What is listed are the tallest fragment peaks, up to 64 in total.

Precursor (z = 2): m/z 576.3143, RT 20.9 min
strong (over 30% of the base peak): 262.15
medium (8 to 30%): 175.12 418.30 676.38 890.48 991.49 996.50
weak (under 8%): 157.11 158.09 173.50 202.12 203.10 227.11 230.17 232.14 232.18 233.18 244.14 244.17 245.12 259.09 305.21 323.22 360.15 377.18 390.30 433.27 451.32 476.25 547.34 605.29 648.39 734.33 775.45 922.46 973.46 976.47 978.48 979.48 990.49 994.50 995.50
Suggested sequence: (+304.21)-IEEVDSR (99%)
Elemental formula: C42[13C]7H83N11[15N]2O18
Explained intensity: 74%
Backbone bonds with an ion: 6 of 6
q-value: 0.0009
Observed mass: 1150.614 Da
Order not fixed by the main ion series: none
Assignments:
157.11: y1-H2O
158.09: y1-NH3
175.12: y1
244.14: y2-H2O
245.12: y2-NH3
259.09: internal-EE
262.15: y2
305.21: tag ion
360.15: y3-NH3
377.18: y3
390.30: a1
418.30: b1
476.25: y4
547.34: b2
605.29: y5
648.39: a3
676.38: b3
734.33: y6
775.45: b4
890.48: b5

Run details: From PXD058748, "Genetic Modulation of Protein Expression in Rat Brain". The sample derives from Rattus norvegicus. Sample conditions: material: whole brain. Proteins were subjected to digestion with trypsin. Acquisition: HCD on Orbitrap Fusion.